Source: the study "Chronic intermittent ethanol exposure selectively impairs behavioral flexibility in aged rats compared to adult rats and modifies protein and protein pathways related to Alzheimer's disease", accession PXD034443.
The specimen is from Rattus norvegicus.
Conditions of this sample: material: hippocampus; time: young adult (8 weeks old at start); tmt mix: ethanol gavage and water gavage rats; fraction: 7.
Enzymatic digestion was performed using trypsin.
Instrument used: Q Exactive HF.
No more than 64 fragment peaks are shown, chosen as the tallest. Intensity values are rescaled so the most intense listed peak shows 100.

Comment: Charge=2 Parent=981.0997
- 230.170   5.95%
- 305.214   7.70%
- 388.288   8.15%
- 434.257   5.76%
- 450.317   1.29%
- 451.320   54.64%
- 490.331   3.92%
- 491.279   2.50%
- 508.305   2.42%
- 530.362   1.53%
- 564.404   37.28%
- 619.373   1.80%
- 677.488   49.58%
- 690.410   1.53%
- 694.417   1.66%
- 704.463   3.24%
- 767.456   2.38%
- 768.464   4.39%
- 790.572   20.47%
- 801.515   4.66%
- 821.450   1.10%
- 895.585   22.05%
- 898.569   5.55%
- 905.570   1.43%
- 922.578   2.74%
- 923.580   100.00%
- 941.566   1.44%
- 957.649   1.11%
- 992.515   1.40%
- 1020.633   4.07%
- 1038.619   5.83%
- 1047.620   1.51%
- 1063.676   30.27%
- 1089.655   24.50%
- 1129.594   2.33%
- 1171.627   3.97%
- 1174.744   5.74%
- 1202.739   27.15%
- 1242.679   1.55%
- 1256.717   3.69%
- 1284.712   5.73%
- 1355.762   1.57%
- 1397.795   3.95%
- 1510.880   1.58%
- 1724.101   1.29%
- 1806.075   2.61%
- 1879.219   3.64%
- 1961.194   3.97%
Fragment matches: 451.320: y1 +K(tmtpro); 564.404: y2 +I; 677.488: y3 +I; 790.572: y4 +I; 941.566: y5 +C(triox); 1038.619: y6 +P; 434.257: b1 +(tmtpro)-E; 491.279: b2 +G; 923.580: b3 +K(tmtpro); 1020.633: b4 +P; 1171.627: b5 +C(triox); 1284.712: b6 +I; 1397.795: b7 +I; 1510.880: b8 +I; 905.570: b3-H2O; 895.585: a3; 1256.717: a6; 1961.194: precursor; 490.331: int GK(tmtpro); 530.362: int K(tmtpro)P; 305.214: cleaved tag
Leading candidate: (tmtpro)-EGK(tmtpro)PC(triox)IIIK(tmtpro) - highly likely, 90%
PTMs: a TMTpro tag on the N-terminus, a TMTpro tag on K3, trioxidation on C5 and a TMTpro tag on K9
Chemical formula: C69[13C]21H156N14[15N]6O24S
Monoisotopic mass: 1960.1849 Da
Precursor error: -0.0 ppm
Bond coverage: 8 of 8
From protein: Sodium/potassium-transporting ATPase subunit beta-1 (Atp1b1, P07340)
Location: 171-179
Observed mass: 1960.185 Da
Stretches of unproven order: none